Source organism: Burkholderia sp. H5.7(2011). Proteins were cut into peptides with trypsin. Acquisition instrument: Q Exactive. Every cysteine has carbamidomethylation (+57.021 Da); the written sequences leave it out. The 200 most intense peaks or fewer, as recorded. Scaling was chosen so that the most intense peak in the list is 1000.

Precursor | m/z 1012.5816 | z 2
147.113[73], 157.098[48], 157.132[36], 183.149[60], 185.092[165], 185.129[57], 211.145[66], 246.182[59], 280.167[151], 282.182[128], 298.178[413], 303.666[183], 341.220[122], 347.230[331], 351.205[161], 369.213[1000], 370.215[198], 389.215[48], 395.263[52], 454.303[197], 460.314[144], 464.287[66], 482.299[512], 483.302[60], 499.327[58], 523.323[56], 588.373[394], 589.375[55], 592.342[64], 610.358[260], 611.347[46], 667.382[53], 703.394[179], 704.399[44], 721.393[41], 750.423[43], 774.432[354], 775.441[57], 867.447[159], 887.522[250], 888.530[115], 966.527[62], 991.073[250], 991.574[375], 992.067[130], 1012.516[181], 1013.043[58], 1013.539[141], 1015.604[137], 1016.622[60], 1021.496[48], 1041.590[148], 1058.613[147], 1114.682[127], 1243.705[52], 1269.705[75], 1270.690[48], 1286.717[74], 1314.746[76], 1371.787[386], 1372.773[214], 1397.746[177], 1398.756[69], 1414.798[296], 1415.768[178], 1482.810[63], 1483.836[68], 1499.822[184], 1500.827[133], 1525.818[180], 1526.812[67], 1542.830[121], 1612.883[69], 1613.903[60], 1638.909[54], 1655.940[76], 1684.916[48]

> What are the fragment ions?
y1 +K = 147.113 | y2 +V = 246.182 | y3 +T = 347.230 | y4 +I = 460.314 | y6 +GA = 588.373 | y7 +D = 703.394 | y8 +A = 774.432 | y9 +L = 887.522 | y10 +K(carb) = 1058.613 | y12 +EV = 1286.717 | y14 +GA = 1414.798 | y15 +Q = 1542.830 | y16 +L = 1655.940 | b2 +SP = 185.092 | b3 +I = 298.178 | b4 +A = 369.213 | b5 +L = 482.299 | b6 +Q = 610.358 | b7 +G = 667.382 | b9 +AE = 867.447 | b10 +V = 966.527 | y10-17 = 1041.590 | y12-17 = 1269.705 | y14-17 = 1397.746 | y15-17 = 1525.818 | y16-17 = 1638.909 | b3-18 = 280.167 | b4-18 = 351.205 | b5-18 = 464.287 | b6-18 = 592.342 | b8-17 = 721.393 | a2 = 157.098 | a4 = 341.220 | a5 = 454.303 | int(IA-28) = 157.132 | int(PI-28) = 183.149 | int(IA) = 185.129 | int(PI) = 211.145 | int(PIA) = 282.182 | int(PIAL) = 395.263 | int(PIALQ) = 523.323 | b4 isotope = 370.215 | b5 isotope = 483.302 | y6 isotope = 589.375 | y7 isotope = 704.399 | y8 isotope = 775.441 | y9 isotope = 888.530 | y14-17 isotope = 1398.756 | y15-17 isotope = 1526.812

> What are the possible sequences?
SPIALQGAEVK(carb)LADGAITVK
Confidence: highly likely, 90%

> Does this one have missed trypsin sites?
None present.

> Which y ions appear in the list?
y1, y2, y3, y4, y6, y7, y8, y9, y10, y12, y14, y15 and y16.

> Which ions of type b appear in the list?
b2, b3, b4, b5, b6, b7, b9 and b10.

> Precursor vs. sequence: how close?
Theoretical m/z 1012.5730; mass error +8.5 ppm.